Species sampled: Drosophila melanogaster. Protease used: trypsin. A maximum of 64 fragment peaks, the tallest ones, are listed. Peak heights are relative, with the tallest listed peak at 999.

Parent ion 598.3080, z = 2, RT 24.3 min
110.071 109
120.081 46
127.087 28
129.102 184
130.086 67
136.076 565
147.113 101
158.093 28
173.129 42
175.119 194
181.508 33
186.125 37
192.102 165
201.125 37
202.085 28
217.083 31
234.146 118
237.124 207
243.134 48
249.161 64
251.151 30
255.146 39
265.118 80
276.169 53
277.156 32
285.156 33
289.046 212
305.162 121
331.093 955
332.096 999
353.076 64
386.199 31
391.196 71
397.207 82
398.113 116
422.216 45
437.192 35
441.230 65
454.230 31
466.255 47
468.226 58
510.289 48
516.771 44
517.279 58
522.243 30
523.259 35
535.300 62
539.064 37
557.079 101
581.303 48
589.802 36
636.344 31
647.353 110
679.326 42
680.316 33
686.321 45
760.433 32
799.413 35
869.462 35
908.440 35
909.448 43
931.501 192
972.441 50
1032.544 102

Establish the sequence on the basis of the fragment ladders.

Precursor record: m/z 598.3080 | charge 2+ | neutral mass 1194.601 Da.

y series, reading in from the C-terminus, initial value water plus a proton (19.018):
y1 147.113: +128.095 = K
y2 234.146: +87.033 = S
y3 397.207: +163.061 = Y
y4 510.289: +113.082 = L/I
y5 647.353: +137.064 = H
y6 760.433: +113.080 = L/I
y8 931.501: +171.068 = maybe G + N; order not shown
y9 1032.544: +101.043 = T
The last y ion falls 163.06 short of MH+, which corresponds to Y

Stepping through the b ions from the N-terminus, beginning from a proton (1.007):
b2 265.118: +264.111 = maybe T + Y; order not shown
b ion 686.321: +421.203 = a gap, not read here
b ion 799.413: +113.092 = L/I
From the final b ion to the whole peptide (MH+ minus water): 378.19 = a gap, not read here

So far the sequence reads YT<gap 171.068>LHLYSK, with masses in place of the unread parts. I and L are not distinguished.

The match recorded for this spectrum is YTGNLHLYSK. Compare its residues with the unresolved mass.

171.068: GN, 171.064 by calculation
Peptide mass: 1194.603 Da (calculated).

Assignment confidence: very high, 99%
Ion assignments:
H immonium 110.071
y1-H2O 129.102
y1-NH3 130.086
Y immonium 136.076
y1 147.113
y2 234.146
a2 237.124
b2 265.118
GNL internal 285.156
b7-H2O++ 391.196
y3 397.207
GNLH internal 422.216
y8++ 466.255
y4 510.289
y9++ 516.771
precursor-NH3++ 589.802
y5 647.353
b6 686.321
y6 760.433
b7 799.413
y8 931.501
y9 1032.544